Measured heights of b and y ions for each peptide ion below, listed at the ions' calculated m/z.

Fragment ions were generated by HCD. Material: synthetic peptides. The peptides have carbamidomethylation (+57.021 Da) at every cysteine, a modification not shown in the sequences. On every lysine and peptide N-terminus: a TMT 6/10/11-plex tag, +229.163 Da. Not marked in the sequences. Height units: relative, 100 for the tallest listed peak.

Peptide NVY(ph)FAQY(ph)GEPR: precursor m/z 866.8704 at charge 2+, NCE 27
175.119: 18.0 y1
272.172: 100.0 y2
344.213: 18.0 b1
443.282: 15.0 b2
458.236: 10.0 y4
686.311: 12.0 b3
701.265: 6.0 y5
833.380: 6.0 b4
900.361: 9.0 y7
904.417: 7.0 b5
1032.475: 8.0 b6
1047.430: 10.0 y8
1275.505: 7.0 b7
1290.459: 9.0 y9
1389.528: 6.0 y10
1461.569: 34.0 b9

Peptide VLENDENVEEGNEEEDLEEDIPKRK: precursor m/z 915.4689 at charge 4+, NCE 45
329.239: 92.0 b1
367.262: 4.0 y5^3+
376.276: 25.0 y1
442.323: 81.0 b2
493.847: 14.0 y4^2+
529.327: 2.0 y9^3+
532.377: 5.0 y2
550.389: 42.0 y5^2+
571.365: 68.0 b3
607.903: 4.0 y6^2+
672.424: 4.0 y7^2+
685.408: 33.0 b4
736.945: 3.0 y8^2+
793.488: 9.0 y9^2+
800.435: 100.0 b5
851.001: 3.0 y10^2+
915.522: 2.0 y11^2+
929.478: 39.0 b6
980.044: 1.0 y12^2+
986.688: 9.0 y4
1043.521: 36.0 b7
1099.772: 7.0 y5
1142.589: 3.0 b8
1214.798: 2.0 y6
1271.632: 1.0 b9
1472.884: 1.0 y8

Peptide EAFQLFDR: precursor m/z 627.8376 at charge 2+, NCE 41
175.119: 100.0 y1
290.146: 7.0 y2
359.213: 31.0 b1
430.250: 44.0 b2
437.214: 7.0 y3
550.298: 7.0 y4
577.318: 48.0 b3
678.357: 6.0 y5
705.377: 67.0 b4
818.461: 16.0 b5
825.425: 7.0 y6
896.462: 24.0 y7
965.529: 2.0 b6
1080.556: 11.0 b7

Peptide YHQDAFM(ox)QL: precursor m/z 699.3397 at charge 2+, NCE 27
260.160: 24.0 y2
387.193: 6.0 b4^2+
393.234: 5.0 b1
407.196: 26.0 y3
422.711: 24.0 b5^2+
496.245: 42.0 b6^2+
530.292: 12.0 b2
554.264: 6.0 y4
569.763: 100.0 b7^2+
633.792: 100.0 b8^2+
658.351: 13.0 b3
740.328: 1.0 y6
773.378: 16.0 b4
844.415: 22.0 b5
868.387: 2.0 y7
991.484: 33.0 b6
1005.446: 1.0 y8
1138.519: 22.0 b7